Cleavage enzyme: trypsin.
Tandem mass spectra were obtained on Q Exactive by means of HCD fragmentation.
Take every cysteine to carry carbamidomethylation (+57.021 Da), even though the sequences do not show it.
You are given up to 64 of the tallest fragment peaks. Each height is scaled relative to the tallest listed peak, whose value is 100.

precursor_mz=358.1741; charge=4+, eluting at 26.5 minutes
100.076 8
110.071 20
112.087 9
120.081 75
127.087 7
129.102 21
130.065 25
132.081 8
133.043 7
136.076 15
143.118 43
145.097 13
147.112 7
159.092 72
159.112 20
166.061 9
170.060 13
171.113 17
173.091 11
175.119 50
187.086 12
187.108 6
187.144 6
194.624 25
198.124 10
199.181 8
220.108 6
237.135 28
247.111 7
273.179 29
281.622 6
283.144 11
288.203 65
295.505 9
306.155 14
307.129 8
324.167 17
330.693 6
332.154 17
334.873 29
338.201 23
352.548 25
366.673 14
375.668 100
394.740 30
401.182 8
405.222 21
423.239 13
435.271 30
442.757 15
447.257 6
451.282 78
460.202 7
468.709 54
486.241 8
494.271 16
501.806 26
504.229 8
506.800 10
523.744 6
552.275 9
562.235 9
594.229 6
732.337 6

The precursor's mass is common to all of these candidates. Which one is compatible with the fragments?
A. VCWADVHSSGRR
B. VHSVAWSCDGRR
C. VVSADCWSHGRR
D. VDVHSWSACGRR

VHSVAWSCDGRR, labeled B.

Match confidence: very strong
Interpreted peaks: 110.071 imm. H | 112.087 imm. R-NH3 | 133.043 imm. C(cam) | 159.092 imm. W | 175.119 y1 | 194.624 y3 2+ | 237.135 b2 | 306.155 b3-H2O | 324.167 b3 | 332.154 y5 2+ | 375.668 y6 2+ | 405.222 b4-H2O | 423.239 b4 | 468.709 y7 2+ | 486.241 y4-NH3 | 494.271 b5 | 504.229 y8 2+